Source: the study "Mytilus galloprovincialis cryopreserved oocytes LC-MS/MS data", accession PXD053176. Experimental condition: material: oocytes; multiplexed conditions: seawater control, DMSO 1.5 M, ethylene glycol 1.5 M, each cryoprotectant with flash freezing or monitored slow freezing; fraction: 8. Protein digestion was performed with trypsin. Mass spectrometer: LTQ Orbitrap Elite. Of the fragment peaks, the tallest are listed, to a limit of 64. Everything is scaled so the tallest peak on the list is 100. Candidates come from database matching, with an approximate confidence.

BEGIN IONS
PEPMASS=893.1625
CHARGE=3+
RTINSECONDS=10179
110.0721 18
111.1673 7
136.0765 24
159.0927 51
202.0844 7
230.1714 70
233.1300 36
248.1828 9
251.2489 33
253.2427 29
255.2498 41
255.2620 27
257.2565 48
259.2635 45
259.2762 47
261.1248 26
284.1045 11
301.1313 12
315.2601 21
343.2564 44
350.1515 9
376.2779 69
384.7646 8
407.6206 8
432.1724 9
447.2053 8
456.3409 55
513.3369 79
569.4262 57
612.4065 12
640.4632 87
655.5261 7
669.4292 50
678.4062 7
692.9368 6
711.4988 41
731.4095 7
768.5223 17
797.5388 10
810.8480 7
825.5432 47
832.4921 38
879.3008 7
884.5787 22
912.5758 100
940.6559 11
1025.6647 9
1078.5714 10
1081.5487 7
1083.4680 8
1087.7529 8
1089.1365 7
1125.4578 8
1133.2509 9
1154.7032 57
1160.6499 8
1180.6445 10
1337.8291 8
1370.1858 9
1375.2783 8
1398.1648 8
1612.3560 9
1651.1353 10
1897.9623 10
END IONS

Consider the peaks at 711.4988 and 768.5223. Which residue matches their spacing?
The spacing of 57.0235 matches glycine (G), whose residue mass is 57.0215.

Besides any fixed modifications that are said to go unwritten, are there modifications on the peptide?
Yep: a TMT 6/10/11-plex tag on the N-terminus and a TMT 6/10/11-plex tag on K20.

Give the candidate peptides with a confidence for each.
(+229.16)-ILLAAGGSIEPYWNMYGVHK(+229.16)
Certainty: 0.99

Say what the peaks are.
376.28 is y1; 513.34 is y2; 612.41 is y3; 669.43 is y4; 832.49 is y5; 343.26 is b1; 456.34 is b2; 569.43 is b3; 640.46 is b4; 711.50 is b5; 768.52 is b6; 825.54 is b7; 912.58 is b8; 1025.66 is b9; 1154.70 is b10; 315.26 is a1; 884.58 is a8; 202.08 is internal-GGS; 233.13 is internal-PY-CO; 261.12 is internal-PY; 301.13 is internal-WN; 350.15 is internal-YW; 432.17 is internal-WNM; 447.21 is internal-PYW; 110.07 is imm(H); 136.08 is imm(Y); 159.09 is imm(W); 230.17 is whole tag